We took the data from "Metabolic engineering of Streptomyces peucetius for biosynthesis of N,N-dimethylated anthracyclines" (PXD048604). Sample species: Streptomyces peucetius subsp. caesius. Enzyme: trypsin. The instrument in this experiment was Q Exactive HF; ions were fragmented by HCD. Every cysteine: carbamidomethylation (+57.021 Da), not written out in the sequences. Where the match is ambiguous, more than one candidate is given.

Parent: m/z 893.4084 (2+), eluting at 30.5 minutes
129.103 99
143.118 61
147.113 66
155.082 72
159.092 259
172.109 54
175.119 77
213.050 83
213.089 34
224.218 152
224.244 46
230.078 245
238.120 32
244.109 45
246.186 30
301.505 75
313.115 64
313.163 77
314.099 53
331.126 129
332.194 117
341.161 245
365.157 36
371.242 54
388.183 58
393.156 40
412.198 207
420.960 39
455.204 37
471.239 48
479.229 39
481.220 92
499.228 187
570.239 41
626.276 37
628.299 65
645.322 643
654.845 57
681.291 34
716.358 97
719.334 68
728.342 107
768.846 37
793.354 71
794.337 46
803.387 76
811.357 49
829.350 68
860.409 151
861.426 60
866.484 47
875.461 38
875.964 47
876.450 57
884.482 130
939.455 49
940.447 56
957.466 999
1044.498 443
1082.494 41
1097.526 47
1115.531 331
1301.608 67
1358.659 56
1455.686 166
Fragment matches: [(147.11, "y1+ +K"), (332.19, "y3+ +GQ"), (645.32, "y6+ +PSE"), (716.36, "y7+ +A"), (803.39, "y8+ +S"), (860.41, "y9+ +G"), (957.47, "y10+ +P"), (1044.50, "y11+ +S"), (1115.53, "y12+ +A"), (1301.61, "y13+ +W"), (1455.69, "y15+ +PG"), (728.34, "y15++"), (230.08, "b2+ +ND"), (331.13, "b3+ +T"), (829.35, "b8+"), (129.10, "y1-H2O+"), (628.30, "y6-NH3+"), (939.46, "y10-H2O+"), (940.45, "y10-NH3+"), (1097.53, "y12-H2O+"), (719.33, "y15-H2O++"), (213.05, "b2-NH3+"), (313.12, "b3-H2O+"), (314.10, "b3-NH3+"), (155.08, "int PG"), (244.11, "int GW"), (341.16, "int PGW"), (412.20, "int PGWA"), (499.23, "int PGWAS"), (159.09, "W immonium")]
Top hit: NDTPGWASPGSAPSEGQK 0.99
Chemical formula: C75H112N22O29
Precursor mass error: +3.2 ppm
Share of listed intensity explained: 73%
Bonds covered: 12 of 17
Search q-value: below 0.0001
Observed mass: 1784.802 Da